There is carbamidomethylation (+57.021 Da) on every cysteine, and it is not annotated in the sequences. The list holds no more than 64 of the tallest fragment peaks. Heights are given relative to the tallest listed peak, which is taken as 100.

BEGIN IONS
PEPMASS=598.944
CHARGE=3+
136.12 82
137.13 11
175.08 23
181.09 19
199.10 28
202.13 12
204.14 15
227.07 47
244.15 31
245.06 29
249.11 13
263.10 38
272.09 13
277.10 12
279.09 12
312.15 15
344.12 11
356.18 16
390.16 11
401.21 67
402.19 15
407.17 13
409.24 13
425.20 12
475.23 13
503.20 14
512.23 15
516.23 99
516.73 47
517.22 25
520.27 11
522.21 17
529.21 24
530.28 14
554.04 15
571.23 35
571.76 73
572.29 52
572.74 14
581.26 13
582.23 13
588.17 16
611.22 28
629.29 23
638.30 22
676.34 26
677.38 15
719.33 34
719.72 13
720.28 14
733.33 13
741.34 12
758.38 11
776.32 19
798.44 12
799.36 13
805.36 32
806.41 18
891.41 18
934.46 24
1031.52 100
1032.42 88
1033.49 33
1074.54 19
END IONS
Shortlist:
#1 EDIYDQPEEFKPER 99%
PTMs: none
Molecular formula: C79H115N19O29
Bond coverage: 10 of 13
Source protein: Cytochrome P450 (Tery_3119, Q10ZS2)
Position in protein: 359-372
Residues the ladder does not order: E1-D2, D5-Q6, P12-E13
Explained peaks:
1031.52: y8
516.23: y8++
136.12: Y immonium
401.21: y3
227.07: b2-H2O
719.33: y11++
805.36: y6
676.34: y5
934.46: y7
529.21: y4
175.08: y1
638.30: y10++
776.32: y12++
806.41: y6 M+1
402.19: y3 M+1
512.23: y4-NH3
503.20: b4-H2O

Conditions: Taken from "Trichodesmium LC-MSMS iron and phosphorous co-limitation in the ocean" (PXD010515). The origin of the sample is Trichodesmium erythraeum IMS101. The digesting enzyme was trypsin. Instrument of acquisition: Orbitrap Fusion. Fragment tolerance: 0.5 m/z.